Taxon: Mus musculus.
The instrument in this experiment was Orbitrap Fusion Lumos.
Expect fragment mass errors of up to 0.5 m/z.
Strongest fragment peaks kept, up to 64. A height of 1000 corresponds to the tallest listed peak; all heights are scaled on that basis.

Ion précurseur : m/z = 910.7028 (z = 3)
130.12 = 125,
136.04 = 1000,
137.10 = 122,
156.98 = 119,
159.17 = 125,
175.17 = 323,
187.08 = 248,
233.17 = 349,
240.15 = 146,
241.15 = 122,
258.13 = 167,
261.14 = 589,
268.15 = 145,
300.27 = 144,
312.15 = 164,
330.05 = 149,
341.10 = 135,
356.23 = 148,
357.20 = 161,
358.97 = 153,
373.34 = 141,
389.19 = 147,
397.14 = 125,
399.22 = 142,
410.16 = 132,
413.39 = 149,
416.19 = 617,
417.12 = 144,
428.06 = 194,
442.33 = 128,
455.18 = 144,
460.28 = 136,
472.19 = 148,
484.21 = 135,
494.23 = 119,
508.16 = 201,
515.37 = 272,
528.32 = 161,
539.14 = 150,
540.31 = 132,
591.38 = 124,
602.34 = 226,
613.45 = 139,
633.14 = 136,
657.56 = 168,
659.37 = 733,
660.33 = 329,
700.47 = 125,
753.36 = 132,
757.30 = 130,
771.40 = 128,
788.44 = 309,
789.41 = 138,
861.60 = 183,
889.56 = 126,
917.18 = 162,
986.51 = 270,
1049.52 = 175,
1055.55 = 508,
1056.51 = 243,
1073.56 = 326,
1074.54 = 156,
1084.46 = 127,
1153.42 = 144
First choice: LFMEQEDVGLGELSS(ph)EEGSVGS(ph)DR [70%] or LFMEQEDVGLGELS(ph)SEEGSVGS(ph)DR [30%]
Neutral mass: 2729.087 Da
Annotated peaks under the best match:
130.12 = 125 [?],
136.04 = 1000 [?],
137.10 = 122 [?],
156.98 = 119 [?],
159.17 = 125 [?],
175.17 = 323 [y1],
187.08 = 248 [?],
233.17 = 349 [a2],
240.15 = 146 [?],
241.15 = 122 [?],
258.13 = 167 [?],
261.14 = 589 [b2],
268.15 = 145 [?],
300.27 = 144 [?],
312.15 = 164 [?],
330.05 = 149 [?],
341.10 = 135 [?],
356.23 = 148 [?],
357.20 = 161 [?],
358.97 = 153 [?],
373.34 = 141 [?],
389.19 = 147 [?],
397.14 = 125 [?],
399.22 = 142 [?],
410.16 = 132 [?],
413.39 = 149 [?],
416.19 = 617 [y4-98],
417.12 = 144 [y4-98+i],
428.06 = 194 [?],
442.33 = 128 [?],
455.18 = 144 [?],
460.28 = 136 [?],
472.19 = 148 [?],
484.21 = 135 [?],
494.23 = 119 [?],
508.16 = 201 [?],
515.37 = 272 [y5-98],
528.32 = 161 [?],
539.14 = 150 [?],
540.31 = 132 [?],
591.38 = 124 [?],
602.34 = 226 [y6-98],
613.45 = 139 [y5],
633.14 = 136 [?],
657.56 = 168 [?],
659.37 = 733 [y7-98],
660.33 = 329 [y7-98+i],
700.47 = 125 [y6],
753.36 = 132 [?],
757.30 = 130 [y7],
771.40 = 128 [?],
788.44 = 309 [y8-98],
789.41 = 138 [y8-98+i],
861.60 = 183 [?],
889.56 = 126 [?],
917.18 = 162 [?],
986.51 = 270 [?],
1049.52 = 175 [b9],
1055.55 = 508 [?],
1056.51 = 243 [?],
1073.56 = 326 [?],
1074.54 = 156 [?],
1084.46 = 127 [y10-98],
1153.42 = 144 [?]